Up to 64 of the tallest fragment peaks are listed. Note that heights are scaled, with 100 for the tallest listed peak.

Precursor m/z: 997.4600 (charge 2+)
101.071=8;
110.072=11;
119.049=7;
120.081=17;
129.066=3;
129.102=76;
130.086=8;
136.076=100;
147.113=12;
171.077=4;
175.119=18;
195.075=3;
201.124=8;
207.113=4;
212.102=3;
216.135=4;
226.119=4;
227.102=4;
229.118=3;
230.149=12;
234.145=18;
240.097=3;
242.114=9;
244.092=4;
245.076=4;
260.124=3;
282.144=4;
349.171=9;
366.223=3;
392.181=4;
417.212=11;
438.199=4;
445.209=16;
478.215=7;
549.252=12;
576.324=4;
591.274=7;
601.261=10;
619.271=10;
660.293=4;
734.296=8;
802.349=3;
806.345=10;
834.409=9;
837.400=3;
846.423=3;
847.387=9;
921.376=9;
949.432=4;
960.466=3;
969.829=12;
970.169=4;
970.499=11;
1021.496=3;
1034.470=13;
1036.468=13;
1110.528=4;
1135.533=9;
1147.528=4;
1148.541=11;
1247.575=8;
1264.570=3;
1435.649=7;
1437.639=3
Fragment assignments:
imm. Q 101.071
y1-18 129.102
y1-17 130.086
imm. Y 136.076
y1 147.113
DL-28 internal 201.124
y2-18 216.135
DL internal 229.118
TK internal 230.149
y2 234.145
DE internal 245.076
y3 349.171
YDL internal 392.181
b4-18 438.199
y4 478.215
y5 549.252
a5 591.274
b5-18 601.261
b5 619.271
b6 734.296
y7 806.345
b7 847.387
y8 921.376
b8 960.466
y9 1034.470
What it could be:
1) [Gln->pyro-Glu]-QDTKYDLILDEQAEDSK: probable
Calculated mass: 1992.9164 Da
Mass error: -5.5 ppm
Cleavages seen: 11 of 16
Protein: Peptidyl-prolyl cis-trans isomerase-like 4 (PPIL4, Q8WUA2)
Protein positions: 359-375
Measured neutral mass: 1992.905 Da
Residues the ladder does not order: Q1-Y5, E11-Q12

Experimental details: This sample is of Homo sapiens origin. The sample: strain: primary human umbilical vein endothelial cells (HUVEC); material: cells; extract: nuclear protein fraction; treatment: untreated control; method: Q Exactive, data-dependent label-free. The proteins were cleaved with trypsin. Ions fragmented via HCD.